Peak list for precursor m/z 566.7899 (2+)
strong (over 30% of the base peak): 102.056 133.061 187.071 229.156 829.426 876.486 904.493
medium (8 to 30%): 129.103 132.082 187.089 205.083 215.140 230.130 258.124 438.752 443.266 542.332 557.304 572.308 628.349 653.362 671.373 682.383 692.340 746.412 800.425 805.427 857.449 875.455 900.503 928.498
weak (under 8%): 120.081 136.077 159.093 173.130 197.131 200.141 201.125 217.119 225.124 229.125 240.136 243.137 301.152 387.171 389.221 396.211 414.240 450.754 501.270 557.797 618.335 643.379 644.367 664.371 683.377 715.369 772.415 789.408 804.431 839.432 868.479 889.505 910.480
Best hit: AWEKLSGGVEG (very strong)
Mods: none | Elemental formula: C50H77N13O17 | Monoisotopic mass: 1131.5560 Da | Mass error: +8.1 ppm | Share of listed intensity explained: 36% | Cleavages seen: 6 of 10 | Neutral mass: 1131.565 Da | Stretches of unproven order: A1-W2, K4-L5, S6-G7, E10-G11
Peak annotations: 102.056: immonium E; 159.093: immonium W; 187.071: y2-H2O; 205.083: y2; 230.130: a2; 258.124: b2; 301.152: internal SGGV; 387.171: b3; 628.349: b5; 746.412: y8; 772.415: b7; 829.426: b8; 857.449: y9-H2O; 875.455: y9; 900.503: a9; 910.480: b9-H2O; 928.498: b9

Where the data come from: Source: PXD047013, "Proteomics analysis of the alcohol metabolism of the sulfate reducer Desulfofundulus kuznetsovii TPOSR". Sample from Desulfofundulus sp. TPOSR. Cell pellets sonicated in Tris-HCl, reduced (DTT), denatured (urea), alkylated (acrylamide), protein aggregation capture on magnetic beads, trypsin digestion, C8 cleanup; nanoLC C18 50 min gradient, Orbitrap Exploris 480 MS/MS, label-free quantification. Proteins were cut into peptides with trypsin. Setup: Orbitrap Exploris 480, HCD.